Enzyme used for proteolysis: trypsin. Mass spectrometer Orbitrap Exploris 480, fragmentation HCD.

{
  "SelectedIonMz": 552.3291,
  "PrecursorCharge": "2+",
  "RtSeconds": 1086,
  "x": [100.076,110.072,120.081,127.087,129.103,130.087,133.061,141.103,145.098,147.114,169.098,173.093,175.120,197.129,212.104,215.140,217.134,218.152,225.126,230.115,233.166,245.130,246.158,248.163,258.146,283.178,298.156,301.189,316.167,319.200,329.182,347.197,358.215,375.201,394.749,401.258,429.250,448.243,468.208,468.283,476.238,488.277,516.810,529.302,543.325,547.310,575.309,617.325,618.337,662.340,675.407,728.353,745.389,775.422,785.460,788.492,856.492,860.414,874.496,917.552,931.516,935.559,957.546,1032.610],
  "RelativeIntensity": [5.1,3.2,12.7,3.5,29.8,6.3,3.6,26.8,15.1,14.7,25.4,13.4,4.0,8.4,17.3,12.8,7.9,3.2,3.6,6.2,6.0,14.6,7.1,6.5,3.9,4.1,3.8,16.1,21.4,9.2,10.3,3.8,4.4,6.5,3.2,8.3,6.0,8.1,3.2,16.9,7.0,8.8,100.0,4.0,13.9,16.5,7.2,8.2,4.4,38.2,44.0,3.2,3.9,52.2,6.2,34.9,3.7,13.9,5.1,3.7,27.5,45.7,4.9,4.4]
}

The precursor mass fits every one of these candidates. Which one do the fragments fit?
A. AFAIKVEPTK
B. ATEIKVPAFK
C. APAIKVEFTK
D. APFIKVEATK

D; APFIKVEATK.

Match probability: 0.99
Peaks accounted for: 120.081 -> Imm-F; 129.103 -> y1-H2O; 130.087 -> y1-NH3; 141.103 -> a2; 147.114 -> y1; 169.098 -> b2; 217.134 -> internal-PF-CO; 245.130 -> internal-PF; 248.163 -> y2; 298.156 -> b3-H2O; 301.189 -> y3-H2O; 316.167 -> b3; 319.200 -> y3; 358.215 -> internal-PFI; 394.749 -> y7++; 401.258 -> a4; 429.250 -> b4; 448.243 -> y4; 468.283 -> y8++; 516.810 -> y9++; 529.302 -> y5-H2O; 543.325 -> prec-H2O++; 547.310 -> y5; 675.407 -> y6; 785.460 -> b7; 788.492 -> y7; 856.492 -> b8; 917.552 -> y8-H2O; 935.559 -> y8; 957.546 -> b9; 1032.610 -> y9
Apparently also in the isolation window: ATGVISVEEAK, charge 2, m/z 552.30; its peaks: 173.093 -> b2; 218.152 -> y2; 230.115 -> b3; 329.182 -> b4; 347.197 -> y3; 476.238 -> y4; 575.309 -> y5; 662.340 -> y6; 775.422 -> y7; 874.496 -> y8; 931.516 -> y9